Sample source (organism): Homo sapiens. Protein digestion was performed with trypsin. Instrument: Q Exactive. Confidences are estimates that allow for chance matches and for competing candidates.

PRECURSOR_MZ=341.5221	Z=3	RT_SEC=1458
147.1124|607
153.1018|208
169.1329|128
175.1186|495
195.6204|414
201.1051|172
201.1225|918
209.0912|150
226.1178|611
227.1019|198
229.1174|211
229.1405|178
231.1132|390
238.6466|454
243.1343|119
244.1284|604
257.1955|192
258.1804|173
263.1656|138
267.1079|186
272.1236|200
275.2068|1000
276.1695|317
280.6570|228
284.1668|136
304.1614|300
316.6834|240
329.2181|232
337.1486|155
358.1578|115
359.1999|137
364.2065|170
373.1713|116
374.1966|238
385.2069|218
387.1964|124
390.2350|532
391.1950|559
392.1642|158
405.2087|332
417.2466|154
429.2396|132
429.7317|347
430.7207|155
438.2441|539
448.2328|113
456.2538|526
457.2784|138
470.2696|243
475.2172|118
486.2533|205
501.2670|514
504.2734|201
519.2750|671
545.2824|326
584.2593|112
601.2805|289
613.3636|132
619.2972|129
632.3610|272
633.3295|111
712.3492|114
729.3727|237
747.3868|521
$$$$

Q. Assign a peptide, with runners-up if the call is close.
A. FKDLEDKK, confident

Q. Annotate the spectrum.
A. [(147.1124, "y1"), (195.6204, "y3²⁺"), (201.1225, "internal DL-CO"), (229.1174, "internal DL"), (243.1343, "internal LE"), (244.1284, "b4-NH3²⁺"), (257.1955, "y2-H2O"), (258.1804, "y2-NH3"), (275.2068, "y2"), (276.1695, "b2"), (316.6834, "y5²⁺"), (358.1578, "internal DLE"), (373.1713, "internal EDK"), (374.1966, "y6²⁺"), (390.2350, "y3"), (391.1950, "b3"), (429.2396, "y7-H2O²⁺"), (429.7317, "y7-NH3²⁺"), (438.2441, "y7²⁺"), (486.2533, "internal KDLE"), (501.2670, "y4-H2O"), (519.2750, "y4"), (632.3610, "y5"), (729.3727, "y6-H2O"), (747.3868, "y6")]

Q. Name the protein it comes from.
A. Ubiquitin carboxyl-terminal hydrolase 14 (USP14, P54578), residues 374 to 381.